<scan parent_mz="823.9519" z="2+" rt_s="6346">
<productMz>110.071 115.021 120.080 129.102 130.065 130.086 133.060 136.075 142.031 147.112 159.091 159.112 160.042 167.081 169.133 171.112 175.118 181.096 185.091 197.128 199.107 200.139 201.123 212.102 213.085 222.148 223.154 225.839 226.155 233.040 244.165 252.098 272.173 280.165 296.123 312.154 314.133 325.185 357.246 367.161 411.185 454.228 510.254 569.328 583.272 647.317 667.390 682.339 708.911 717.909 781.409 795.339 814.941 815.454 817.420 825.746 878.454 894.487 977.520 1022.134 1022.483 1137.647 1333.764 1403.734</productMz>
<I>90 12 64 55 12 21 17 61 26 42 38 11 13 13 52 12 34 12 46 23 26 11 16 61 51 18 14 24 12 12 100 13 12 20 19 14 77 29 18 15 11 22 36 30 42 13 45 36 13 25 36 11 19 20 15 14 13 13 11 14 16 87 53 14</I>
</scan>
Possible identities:
1) DPTPVPNIEEVVLPK 0.99
Mods: none
Elemental formula: C75H123N17O24
Backbone bonds with an ion: 7 of 14
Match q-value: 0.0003
Source protein: SWI/SNF complex subunit SMARCC1 (SMARCC1, Q92922)
Location: 373-387
Protein's organism: Homo sapiens
Measured neutral mass: 1645.889 Da
Assigned peaks:
| m/z | ion |
|---|---|
| 129.102 | y1-18 |
| 130.086 | y1-17 |
| 147.112 | y1 |
| 169.133 | int PV-28 |
| 171.112 | int PT-28 |
| 181.096 | int PT-18 |
| 185.091 | a2 |
| 197.128 | int PV |
| 199.107 | int PT |
| 212.102 | int PN |
| 213.085 | b2 |
| 226.155 | y2-18 |
| 244.165 | y2 |
| 296.123 | b3-18 |
| 314.133 | b3 |
| 325.185 | int PNI |
| 357.246 | y3 |
| 411.185 | b4 |
| 454.228 | int PNIE |
| 510.254 | b5 |
| 569.328 | y10^2 |
| 583.272 | int PNIEE |
| 667.390 | y12^2 |
| 682.339 | int PNIEEV |
| 708.911 | y13-18^2 |
| 717.909 | y13^2 |
| 814.941 | precursor-18^2 |
| 1137.647 | y10 |
| 1333.764 | y12 |
| 1403.734 | b13 |

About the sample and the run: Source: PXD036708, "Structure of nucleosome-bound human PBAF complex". The material is from Homo sapiens. Sample details: strain: Expi293F; material: purified recombinant PBAF complex bound to acetylated nucleosome; treatment: DSS cross-linking with ADP-BeF3. Digestion was done with trypsin. The fragmentation method was HCD, and the measurements were made on Q Exactive.